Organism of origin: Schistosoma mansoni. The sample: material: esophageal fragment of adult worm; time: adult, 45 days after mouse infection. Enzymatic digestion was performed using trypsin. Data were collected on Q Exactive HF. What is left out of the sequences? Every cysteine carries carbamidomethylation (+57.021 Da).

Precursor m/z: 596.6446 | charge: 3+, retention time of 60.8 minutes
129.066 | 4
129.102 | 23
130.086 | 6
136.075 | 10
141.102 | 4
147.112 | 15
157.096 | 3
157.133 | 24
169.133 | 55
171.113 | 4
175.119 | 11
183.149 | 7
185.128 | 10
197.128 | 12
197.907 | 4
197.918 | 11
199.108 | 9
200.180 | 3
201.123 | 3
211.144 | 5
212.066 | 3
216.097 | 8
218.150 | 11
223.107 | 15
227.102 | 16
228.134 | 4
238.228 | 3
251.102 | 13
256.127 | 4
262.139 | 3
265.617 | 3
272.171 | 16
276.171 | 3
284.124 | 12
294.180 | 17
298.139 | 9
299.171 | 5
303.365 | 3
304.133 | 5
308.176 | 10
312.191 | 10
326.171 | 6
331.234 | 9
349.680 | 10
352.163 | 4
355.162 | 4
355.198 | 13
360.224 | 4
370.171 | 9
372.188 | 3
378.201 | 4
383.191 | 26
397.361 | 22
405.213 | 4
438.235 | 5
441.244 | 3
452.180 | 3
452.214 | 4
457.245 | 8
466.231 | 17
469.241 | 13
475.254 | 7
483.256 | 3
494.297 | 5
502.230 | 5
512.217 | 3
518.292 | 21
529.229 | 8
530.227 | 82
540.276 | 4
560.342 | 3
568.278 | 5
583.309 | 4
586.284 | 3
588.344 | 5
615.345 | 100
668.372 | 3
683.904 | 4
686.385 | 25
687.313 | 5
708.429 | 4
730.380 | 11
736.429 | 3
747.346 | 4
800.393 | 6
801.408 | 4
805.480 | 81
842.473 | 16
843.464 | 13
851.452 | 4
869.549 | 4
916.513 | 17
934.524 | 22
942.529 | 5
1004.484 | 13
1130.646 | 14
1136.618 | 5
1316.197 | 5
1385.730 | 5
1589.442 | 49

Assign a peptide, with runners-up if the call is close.
1. GAPEGVM(+15.99)PVEPLTYLAK | 99%

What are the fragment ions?
  129.066 b2
  129.102 y1-H2O
  130.086 y1-NH3
  136.075 Imm-Y
  147.112 y1
  201.123 y2-NH3
  218.150 y2
  331.234 y3
  355.162 b4
  494.297 y4
  708.429 y6
  805.480 y7
  916.513 y8-H2O
  934.524 y8
  1130.646 y10
Likely co-fragmented peptide: AINPEAGFFGVAPGTNVK [z=3] - b2 185.128, b3 299.171, y3 360.224, y5 518.292, y6 615.345, y7 686.385, b8 800.393, y9 842.473, b10 1004.484